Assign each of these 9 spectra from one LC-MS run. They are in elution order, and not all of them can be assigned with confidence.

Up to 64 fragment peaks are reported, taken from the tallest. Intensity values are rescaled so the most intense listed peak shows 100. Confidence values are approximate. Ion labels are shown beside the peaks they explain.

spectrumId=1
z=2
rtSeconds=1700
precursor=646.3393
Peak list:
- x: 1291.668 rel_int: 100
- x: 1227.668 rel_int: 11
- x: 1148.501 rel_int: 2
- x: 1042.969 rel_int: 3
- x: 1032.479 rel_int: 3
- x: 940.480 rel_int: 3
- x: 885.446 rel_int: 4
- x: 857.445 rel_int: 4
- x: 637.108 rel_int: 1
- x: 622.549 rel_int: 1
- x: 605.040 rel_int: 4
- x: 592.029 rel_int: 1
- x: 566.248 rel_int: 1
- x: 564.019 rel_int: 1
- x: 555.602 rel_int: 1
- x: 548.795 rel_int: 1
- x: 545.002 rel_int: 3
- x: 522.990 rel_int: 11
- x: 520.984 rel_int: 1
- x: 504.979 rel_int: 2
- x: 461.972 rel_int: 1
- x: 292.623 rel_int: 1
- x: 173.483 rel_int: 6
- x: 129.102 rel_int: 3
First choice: no reliable match

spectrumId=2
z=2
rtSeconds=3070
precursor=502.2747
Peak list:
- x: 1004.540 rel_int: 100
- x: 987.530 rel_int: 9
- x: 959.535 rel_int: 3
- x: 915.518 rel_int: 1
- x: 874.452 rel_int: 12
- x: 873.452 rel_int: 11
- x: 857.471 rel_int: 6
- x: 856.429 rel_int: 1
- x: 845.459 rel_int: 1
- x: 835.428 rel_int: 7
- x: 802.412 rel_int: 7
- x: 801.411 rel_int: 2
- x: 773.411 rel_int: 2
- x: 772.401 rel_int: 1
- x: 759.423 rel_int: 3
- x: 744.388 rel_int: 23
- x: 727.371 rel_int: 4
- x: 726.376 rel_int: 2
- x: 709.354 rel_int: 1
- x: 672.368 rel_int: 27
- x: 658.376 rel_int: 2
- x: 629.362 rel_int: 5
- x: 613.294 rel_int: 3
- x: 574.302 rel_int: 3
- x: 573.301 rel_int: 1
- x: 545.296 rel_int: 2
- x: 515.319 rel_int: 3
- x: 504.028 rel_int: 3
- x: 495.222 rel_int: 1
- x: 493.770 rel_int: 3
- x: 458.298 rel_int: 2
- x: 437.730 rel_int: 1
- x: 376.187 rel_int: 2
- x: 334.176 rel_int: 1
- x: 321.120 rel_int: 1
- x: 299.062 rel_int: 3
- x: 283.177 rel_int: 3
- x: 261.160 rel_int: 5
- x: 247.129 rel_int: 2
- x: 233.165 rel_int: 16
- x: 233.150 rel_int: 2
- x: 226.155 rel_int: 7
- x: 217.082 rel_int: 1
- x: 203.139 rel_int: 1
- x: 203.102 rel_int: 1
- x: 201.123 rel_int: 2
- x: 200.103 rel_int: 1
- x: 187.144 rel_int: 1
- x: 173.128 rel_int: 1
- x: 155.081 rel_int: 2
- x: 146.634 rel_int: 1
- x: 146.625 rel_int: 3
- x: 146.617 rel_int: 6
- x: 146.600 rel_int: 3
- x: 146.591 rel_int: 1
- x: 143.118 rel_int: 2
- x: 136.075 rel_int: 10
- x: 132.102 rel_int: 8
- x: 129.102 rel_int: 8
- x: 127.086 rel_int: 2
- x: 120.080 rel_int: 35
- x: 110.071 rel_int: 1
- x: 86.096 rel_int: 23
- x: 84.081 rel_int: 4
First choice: no confident match
Part of the spectrum fits: FLDNGPKTI (2+, m/z 502.77): y1 132.102, y2 233.150, b2 261.160, b3 376.187, y4 458.298, y5 515.319, y6 629.362, y7 744.388, b7 772.401, y8 857.471, b8 873.452

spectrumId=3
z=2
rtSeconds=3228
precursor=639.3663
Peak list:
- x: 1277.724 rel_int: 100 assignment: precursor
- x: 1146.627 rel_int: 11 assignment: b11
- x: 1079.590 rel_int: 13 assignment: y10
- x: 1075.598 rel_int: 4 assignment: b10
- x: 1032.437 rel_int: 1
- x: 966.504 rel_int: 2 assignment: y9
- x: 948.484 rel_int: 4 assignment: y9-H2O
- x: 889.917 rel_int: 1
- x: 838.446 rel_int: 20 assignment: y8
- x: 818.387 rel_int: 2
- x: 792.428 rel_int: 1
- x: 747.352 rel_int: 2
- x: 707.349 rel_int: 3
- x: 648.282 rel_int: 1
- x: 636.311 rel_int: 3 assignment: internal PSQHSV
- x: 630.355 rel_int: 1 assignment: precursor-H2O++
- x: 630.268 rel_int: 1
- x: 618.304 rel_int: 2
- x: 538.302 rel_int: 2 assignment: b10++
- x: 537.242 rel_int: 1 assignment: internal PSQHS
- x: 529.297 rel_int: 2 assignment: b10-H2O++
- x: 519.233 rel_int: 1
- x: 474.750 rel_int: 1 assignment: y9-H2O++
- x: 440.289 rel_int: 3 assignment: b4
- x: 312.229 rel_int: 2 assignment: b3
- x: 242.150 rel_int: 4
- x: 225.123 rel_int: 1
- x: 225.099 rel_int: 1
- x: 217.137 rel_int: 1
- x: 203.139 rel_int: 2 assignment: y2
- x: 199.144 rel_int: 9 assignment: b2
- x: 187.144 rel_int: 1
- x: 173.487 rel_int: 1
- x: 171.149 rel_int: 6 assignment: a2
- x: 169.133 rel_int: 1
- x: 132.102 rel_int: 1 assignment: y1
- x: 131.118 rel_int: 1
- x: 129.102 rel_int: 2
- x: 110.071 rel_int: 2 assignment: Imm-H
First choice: VVIQPSQHSVAL
How sure: 0.90

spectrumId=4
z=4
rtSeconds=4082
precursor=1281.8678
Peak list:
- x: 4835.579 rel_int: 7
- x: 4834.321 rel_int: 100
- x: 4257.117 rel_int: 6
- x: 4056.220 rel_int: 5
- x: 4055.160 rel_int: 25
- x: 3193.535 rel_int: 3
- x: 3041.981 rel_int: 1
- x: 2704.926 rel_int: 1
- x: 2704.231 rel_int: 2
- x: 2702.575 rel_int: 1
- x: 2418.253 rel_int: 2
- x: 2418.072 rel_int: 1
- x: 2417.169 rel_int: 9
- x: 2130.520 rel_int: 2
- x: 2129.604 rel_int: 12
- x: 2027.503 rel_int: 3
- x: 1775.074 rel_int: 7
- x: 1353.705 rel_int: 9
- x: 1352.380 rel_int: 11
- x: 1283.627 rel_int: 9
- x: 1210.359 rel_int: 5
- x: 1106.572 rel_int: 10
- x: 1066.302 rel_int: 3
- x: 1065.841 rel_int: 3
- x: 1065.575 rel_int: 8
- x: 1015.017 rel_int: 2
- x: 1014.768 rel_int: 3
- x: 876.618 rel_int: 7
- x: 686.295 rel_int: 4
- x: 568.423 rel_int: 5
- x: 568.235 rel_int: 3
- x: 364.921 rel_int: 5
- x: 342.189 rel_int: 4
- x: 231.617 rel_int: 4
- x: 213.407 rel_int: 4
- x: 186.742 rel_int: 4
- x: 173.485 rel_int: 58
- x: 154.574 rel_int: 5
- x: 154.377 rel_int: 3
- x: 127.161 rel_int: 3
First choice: no reliable match

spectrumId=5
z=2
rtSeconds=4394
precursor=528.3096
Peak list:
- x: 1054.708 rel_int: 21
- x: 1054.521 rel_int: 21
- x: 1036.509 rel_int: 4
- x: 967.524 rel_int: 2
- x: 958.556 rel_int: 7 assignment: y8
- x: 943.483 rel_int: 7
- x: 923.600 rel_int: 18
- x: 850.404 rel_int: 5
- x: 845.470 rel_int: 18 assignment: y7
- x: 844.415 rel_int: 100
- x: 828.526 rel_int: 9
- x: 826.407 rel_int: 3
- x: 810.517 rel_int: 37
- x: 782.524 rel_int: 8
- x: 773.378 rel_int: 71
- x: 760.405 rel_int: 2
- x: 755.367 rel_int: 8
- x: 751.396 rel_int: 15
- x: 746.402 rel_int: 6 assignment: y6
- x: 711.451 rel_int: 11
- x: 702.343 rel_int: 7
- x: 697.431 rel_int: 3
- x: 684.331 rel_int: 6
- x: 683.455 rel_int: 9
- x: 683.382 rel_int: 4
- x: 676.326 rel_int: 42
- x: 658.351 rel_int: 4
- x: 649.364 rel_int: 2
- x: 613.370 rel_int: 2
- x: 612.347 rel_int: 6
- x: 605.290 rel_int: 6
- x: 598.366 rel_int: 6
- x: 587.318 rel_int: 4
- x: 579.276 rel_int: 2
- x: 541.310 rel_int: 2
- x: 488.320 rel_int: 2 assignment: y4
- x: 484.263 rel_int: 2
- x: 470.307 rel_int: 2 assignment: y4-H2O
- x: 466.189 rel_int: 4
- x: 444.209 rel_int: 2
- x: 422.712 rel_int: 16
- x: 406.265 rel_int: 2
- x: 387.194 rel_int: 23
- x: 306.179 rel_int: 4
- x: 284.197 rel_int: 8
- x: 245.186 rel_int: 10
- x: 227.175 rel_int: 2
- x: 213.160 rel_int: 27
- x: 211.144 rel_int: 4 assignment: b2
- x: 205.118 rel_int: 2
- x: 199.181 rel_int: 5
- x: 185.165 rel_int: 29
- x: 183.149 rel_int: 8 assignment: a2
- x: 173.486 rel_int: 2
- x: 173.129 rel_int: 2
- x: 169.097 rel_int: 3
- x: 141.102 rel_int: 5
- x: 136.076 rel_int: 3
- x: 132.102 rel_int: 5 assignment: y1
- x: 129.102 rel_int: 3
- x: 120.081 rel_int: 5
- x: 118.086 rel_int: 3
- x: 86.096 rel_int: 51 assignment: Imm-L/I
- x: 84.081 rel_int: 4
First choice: PLVEELRSL
How sure: 0.65

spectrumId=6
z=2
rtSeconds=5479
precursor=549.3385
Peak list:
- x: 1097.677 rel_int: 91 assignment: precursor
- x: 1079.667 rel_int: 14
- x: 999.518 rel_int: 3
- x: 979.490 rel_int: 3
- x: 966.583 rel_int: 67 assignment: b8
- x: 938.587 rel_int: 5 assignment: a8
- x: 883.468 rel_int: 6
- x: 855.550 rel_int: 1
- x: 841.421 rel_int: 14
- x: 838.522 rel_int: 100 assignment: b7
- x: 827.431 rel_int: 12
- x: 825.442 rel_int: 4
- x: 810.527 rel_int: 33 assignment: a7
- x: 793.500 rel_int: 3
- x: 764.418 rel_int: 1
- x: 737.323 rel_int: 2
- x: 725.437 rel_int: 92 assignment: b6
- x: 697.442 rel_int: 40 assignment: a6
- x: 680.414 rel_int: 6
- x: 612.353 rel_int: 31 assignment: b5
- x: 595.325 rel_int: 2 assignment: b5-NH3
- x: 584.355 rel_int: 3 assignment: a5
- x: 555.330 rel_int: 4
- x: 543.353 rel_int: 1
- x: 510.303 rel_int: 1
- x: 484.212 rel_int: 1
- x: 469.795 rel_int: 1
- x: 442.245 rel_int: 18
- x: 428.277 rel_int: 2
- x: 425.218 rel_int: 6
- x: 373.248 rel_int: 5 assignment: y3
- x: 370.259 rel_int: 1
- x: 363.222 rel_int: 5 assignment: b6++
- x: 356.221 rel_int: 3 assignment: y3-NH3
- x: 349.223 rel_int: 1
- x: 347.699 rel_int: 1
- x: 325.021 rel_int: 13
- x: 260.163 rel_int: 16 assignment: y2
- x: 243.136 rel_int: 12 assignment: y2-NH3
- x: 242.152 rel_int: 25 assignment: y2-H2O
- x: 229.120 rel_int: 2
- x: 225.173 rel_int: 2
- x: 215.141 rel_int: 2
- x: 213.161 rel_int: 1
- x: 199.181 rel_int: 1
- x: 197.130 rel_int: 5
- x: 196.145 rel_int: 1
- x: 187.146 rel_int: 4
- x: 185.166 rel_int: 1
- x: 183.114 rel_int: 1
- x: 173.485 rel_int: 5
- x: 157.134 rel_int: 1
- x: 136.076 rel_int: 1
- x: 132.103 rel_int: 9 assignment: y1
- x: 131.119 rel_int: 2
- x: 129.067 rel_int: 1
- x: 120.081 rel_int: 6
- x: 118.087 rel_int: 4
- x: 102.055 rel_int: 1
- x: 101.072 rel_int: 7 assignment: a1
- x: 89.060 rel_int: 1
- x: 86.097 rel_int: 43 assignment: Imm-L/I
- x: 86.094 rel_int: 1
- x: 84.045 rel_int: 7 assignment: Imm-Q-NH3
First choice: QVDRIILQL
How sure: 0.50
Other contenders: QLRDVLLQL [0.35]
More than one peptide fits the precursor and some of the fragments.

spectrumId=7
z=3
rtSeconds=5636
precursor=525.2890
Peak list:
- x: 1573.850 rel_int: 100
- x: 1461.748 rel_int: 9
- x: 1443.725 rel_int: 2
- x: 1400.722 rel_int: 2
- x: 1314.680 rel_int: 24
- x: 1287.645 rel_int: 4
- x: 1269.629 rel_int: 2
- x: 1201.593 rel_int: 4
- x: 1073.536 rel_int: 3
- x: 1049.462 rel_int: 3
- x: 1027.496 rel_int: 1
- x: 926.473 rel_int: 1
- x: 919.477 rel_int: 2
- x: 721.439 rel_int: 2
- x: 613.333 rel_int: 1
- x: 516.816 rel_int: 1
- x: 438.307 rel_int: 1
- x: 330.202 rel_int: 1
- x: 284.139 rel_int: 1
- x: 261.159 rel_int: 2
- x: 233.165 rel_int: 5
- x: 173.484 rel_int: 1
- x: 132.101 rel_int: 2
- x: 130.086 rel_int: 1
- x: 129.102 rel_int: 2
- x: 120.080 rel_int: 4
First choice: unassigned

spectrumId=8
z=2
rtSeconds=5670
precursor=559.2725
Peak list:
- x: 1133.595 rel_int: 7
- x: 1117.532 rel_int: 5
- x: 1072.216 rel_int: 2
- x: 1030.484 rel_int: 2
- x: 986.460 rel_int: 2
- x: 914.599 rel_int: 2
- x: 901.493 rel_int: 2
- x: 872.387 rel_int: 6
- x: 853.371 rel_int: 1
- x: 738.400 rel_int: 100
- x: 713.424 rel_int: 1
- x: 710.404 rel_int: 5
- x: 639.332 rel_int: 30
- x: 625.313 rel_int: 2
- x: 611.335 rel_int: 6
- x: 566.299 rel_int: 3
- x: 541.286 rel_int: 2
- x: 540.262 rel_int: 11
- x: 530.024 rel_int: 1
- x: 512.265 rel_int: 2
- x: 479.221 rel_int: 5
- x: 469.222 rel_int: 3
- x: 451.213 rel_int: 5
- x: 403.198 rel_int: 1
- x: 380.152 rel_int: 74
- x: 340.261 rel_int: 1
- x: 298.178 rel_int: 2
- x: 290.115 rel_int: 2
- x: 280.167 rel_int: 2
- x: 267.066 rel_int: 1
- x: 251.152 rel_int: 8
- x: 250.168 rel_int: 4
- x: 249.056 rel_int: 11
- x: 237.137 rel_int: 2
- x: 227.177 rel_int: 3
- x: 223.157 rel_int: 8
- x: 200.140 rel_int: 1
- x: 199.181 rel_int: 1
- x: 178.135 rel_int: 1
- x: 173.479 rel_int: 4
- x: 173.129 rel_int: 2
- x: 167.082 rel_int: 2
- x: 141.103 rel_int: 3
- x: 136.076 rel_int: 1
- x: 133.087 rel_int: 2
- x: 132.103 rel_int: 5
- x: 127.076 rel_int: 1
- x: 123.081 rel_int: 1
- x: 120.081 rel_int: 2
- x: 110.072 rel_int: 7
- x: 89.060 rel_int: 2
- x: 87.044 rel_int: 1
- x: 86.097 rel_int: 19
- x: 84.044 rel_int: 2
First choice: no reliable match

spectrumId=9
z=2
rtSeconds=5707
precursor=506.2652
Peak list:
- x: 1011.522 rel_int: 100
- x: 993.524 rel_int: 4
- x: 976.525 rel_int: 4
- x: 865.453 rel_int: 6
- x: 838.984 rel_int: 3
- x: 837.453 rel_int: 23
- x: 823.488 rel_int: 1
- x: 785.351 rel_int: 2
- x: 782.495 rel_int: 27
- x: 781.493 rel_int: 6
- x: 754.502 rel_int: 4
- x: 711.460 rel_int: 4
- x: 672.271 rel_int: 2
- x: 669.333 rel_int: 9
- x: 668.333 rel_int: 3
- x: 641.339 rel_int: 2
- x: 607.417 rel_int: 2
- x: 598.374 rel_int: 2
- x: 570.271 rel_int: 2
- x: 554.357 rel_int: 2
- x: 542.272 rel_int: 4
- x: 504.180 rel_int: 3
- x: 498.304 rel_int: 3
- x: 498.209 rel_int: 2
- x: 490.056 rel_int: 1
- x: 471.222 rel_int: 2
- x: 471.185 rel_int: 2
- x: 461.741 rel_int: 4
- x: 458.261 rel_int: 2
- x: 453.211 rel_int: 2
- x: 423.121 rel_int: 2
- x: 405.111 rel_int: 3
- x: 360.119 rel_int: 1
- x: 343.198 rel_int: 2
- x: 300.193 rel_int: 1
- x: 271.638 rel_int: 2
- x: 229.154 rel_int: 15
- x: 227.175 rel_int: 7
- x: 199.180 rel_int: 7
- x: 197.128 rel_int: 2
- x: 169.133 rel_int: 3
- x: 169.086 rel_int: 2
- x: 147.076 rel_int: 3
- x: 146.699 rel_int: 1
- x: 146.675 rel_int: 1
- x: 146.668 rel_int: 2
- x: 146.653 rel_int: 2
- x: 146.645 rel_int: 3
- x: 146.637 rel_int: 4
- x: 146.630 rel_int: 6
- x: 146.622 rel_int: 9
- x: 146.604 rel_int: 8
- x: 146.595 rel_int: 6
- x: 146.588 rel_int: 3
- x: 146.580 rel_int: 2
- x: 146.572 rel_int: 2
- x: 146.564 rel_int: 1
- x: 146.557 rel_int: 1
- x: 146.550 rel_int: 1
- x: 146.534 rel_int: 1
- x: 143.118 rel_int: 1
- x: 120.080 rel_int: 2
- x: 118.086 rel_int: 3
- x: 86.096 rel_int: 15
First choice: unknown

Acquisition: Sample organism: Homo sapiens. Experimental condition: run type: fraction series; strain: SK-N-MC expressing HLA-A*02:01; material: cells; health: Ewing sarcoma; treatment: untreated; extract: HLA class I peptides (bb7.2 immunoprecipitation); fraction: 8. Take into account that no protease digestion was applied to these peptides. Acquisition instrument: Orbitrap Fusion.